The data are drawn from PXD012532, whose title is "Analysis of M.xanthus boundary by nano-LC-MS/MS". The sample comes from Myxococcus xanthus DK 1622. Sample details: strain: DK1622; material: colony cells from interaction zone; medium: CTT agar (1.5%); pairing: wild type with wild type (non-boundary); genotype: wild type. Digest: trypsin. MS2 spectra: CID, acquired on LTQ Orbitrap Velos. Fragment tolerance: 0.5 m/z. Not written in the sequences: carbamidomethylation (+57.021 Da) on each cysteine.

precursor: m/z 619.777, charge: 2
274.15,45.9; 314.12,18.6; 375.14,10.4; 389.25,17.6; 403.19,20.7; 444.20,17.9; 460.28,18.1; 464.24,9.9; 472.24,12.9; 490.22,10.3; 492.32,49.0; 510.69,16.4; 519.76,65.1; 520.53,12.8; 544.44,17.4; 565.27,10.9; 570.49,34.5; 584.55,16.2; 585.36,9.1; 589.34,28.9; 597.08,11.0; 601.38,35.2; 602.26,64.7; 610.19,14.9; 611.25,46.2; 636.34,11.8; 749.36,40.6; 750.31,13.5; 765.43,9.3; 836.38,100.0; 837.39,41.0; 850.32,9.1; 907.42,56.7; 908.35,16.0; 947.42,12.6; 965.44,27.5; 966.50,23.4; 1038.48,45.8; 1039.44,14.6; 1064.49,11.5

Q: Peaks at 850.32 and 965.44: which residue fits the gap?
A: It works out to 115.12, which fits aspartate (D) (residue mass 115.03).

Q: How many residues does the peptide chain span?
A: Length: 11 residues.

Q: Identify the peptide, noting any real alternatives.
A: VTMASCEADVR
Assignment confidence: very high

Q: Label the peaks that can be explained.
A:
- 274.15: y(2)
- 389.25: y(3)
- 460.28: y(4)
- 589.34: y(5)
- 749.36: y(6)
- 836.38: y(7)
- 907.42: y(8)
- 1038.48: y(9)
- 519.76: y(9)^2
- 570.49: y(10)^2
- 403.19: b(4)
- 490.22: b(5)
- 850.32: b(8)
- 965.44: b(9)
- 1064.49: b(10)
- 314.12: b(3)-H2O
- 472.24: b(5)-H2O
- 947.42: b(9)-H2O
- 375.14: a(4) or y(6)^2
- 750.31: y(6) M+1
- 837.39: y(7) M+1
- 908.35: y(8) M+1
- 1039.44: y(9) M+1

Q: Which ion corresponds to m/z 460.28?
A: That peak, m/z 460.28, is y(4): the last 4 residues (ADVR), charge 1+.

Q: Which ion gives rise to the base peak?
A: At m/z 836.38: y(7), corresponding to the last 7 residues (SCEADVR), charge 1+.